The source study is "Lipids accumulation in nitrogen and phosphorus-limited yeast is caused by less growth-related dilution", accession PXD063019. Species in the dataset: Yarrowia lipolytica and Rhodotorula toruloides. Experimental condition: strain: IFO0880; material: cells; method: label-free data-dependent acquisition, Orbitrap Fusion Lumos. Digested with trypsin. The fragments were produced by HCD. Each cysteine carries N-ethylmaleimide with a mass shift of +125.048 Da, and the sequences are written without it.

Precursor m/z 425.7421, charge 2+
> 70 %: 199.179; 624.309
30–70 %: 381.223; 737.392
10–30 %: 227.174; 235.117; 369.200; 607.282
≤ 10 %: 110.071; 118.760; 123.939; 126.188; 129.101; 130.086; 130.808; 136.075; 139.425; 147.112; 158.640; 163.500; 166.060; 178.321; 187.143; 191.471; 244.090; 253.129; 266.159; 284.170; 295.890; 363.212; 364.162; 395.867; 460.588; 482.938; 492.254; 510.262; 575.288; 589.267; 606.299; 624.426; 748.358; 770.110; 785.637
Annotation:
147.112 y1+ +K
284.170 y2+ +H
381.223 y3+ +P
510.262 y4+ +E
624.309 y5+ +N
737.392 y6+ +L
369.200 y6++
227.174 b2+ +LL
129.101 y1-H2O+
130.086 y1-NH3+
266.159 y2-H2O+
363.212 y3-H2O+
492.254 y4-H2O+
606.299 y5-H2O+
607.282 y5-NH3+
199.179 a2+
235.117 internal PH
244.090 internal NE
364.162 internal EPH
110.071 H immonium
Potential peptides: {"LLNEPHK": "99%"}
Calculated mass: 849.4709 Da | Precursor mass error: -1.4 ppm | Bond coverage: 6 of 6 | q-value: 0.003 | Stretches of unproven order: none